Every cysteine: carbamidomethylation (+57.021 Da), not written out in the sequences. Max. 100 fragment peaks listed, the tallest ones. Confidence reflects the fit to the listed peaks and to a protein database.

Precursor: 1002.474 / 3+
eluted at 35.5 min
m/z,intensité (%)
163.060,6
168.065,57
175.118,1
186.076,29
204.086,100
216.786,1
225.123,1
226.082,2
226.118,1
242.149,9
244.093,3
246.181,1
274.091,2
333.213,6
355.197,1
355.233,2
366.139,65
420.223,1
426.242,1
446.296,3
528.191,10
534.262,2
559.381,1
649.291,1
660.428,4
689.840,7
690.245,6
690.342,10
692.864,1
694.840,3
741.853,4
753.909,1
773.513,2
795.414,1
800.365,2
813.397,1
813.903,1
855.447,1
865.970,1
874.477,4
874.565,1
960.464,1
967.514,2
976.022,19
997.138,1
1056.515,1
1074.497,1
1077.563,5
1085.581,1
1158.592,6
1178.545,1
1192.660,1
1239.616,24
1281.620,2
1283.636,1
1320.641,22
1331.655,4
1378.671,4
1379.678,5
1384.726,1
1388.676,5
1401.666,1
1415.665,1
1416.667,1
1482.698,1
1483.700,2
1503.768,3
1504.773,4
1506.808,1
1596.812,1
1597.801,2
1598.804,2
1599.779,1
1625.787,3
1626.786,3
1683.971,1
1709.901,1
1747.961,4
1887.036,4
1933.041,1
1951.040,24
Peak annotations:
mz,ion
246.181,y(2) +VK
333.213,y(3) +S
446.296,y(4) +L
559.381,y(5) +L
660.428,y(6) +T
773.513,y(7) +L
874.565,y(8) +T
1192.660,y(11) +GNM(+15.99)
1506.808,y(14) +LSN
753.909,y(14)++
242.149,b(2) +LQ
355.233,b(3) +L
225.123,b(2)-NH3
168.065,HexNAc-2H2O
186.076,HexNAc-H2O
204.086,HexNAc
366.139,HexHexNAc
528.191,Hex2HexNAc
874.477,Y0++
976.022,Y1++
1077.563,Y2++
1158.592,Y3++
1239.616,Y4++
1320.641,Y5++
1747.961,Y0
1951.040,Y1
Rank 1: LQLSNGN(+1257.45)M(+15.99)TLTLLSVK (fairly confident)
Chemical formula: C123H213N23O60S | Calculated mass: 3004.4044 Da | Matched intensity: 76% | Cleavages seen: 10 of 15 | Neutral mass: 3004.400 Da

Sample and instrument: Peptides were generated by digestion with trypsin. These are HCD spectra.